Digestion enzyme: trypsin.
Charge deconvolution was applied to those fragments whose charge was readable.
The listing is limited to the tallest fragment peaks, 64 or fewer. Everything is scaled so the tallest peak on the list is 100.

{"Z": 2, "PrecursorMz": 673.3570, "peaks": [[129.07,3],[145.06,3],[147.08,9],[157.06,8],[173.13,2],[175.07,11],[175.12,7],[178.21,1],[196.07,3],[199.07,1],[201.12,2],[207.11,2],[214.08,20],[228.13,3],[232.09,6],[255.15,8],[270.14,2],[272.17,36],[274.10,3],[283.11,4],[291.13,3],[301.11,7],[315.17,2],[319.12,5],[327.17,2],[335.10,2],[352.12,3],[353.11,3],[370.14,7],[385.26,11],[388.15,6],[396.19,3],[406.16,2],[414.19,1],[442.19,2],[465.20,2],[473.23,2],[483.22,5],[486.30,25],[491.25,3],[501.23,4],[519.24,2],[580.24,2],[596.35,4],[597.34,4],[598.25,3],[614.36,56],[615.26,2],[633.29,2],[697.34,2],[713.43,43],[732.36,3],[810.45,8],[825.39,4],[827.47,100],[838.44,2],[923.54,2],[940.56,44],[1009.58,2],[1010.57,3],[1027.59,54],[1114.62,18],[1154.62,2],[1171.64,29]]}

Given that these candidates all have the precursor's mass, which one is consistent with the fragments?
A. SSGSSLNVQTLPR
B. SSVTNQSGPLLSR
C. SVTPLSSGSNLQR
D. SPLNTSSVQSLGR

(A)
For the b and y ions, the match counts are 17 for A, 3 for B, 1 for C and 1 for D.

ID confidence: very strong, 99%
Peak assignments: 175.12 (y1), 272.17 (y2), 385.26 (y3), 486.30 (y4), 614.36 (y5), 713.43 (y6), 827.47 (y7), 940.56 (y8), 1027.59 (y9), 1114.62 (y10), 1171.64 (y11), 175.07 (b2), 232.09 (b3), 319.12 (b4), 406.16 (b5), 519.24 (b6), 732.36 (b8), 255.15 (y2-NH3), 596.35 (y5-H2O), 810.45 (y7-NH3), 923.54 (y8-NH3), 1009.58 (y9-H2O), 1010.57 (y9-NH3), 1154.62 (y11-NH3), 157.06 (b2-H2O), 214.08 (b3-H2O), 301.11 (b4-H2O), 388.15 (b5-H2O), 501.23 (b6-H2O), 147.08 (a2), 291.13 (a4), 491.25 (a6), 145.06 (internal SG), 173.13 (internal SL-CO), 201.12 (internal SL), 228.13 (internal LN), 315.17 (internal SLN)